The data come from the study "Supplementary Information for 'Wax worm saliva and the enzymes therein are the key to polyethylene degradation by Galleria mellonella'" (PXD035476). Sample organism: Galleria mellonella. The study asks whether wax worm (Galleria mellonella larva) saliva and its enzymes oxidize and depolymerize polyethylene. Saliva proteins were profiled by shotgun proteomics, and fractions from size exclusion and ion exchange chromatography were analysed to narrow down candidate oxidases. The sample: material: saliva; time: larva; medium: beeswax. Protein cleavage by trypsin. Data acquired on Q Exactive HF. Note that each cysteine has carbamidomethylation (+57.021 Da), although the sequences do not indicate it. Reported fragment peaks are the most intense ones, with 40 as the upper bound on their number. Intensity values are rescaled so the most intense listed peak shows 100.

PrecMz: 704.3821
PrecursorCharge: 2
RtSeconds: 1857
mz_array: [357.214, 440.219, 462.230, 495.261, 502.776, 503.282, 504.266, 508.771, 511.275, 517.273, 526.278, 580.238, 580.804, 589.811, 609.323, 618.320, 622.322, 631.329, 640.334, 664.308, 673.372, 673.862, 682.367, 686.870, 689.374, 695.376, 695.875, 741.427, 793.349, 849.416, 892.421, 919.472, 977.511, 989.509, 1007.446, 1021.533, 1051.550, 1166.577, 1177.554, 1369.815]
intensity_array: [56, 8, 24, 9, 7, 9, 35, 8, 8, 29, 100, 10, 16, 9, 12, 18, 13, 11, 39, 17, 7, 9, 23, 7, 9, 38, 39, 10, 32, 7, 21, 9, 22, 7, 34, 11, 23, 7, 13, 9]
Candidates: no peptide assigned
Observed mass: 1406.750 Da